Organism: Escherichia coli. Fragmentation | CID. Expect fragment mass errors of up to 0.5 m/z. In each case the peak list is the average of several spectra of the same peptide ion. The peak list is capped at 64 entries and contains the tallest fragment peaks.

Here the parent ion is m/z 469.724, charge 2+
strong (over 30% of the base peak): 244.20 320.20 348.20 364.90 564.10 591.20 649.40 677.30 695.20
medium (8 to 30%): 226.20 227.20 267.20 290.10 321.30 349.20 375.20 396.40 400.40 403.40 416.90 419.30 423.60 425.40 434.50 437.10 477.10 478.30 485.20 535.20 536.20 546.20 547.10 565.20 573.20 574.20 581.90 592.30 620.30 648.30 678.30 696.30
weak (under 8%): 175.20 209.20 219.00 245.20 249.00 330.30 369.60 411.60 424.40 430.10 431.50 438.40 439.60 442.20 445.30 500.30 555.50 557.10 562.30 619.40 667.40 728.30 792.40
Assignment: Q(pyro)VHESMPK
Certainty: 99%
Modifications: cyclisation to pyroglutamate on Q1
Backbone bonds with an ion: 6 of 7
Residues whose order the peaks leave open: Q1-V2
Annotation: 244.20 is y2 | 320.20 is a3 | 348.20 is b3 | 364.90 is y6^2 | 375.20 is y3 | 477.10 is b4 | 478.30 is b4 13C | 546.20 is b5-18 | 564.10 is b5 | 565.20 is b5 13C | 573.20 is y5-18 | 574.20 is y5-18 13C | 591.20 is y5 | 592.30 is y5 13C | 677.30 is b6-18 | 678.30 is b6-18 13C | 695.20 is b6 | 696.30 is b6 13C | 728.30 is y6 | 792.40 is b7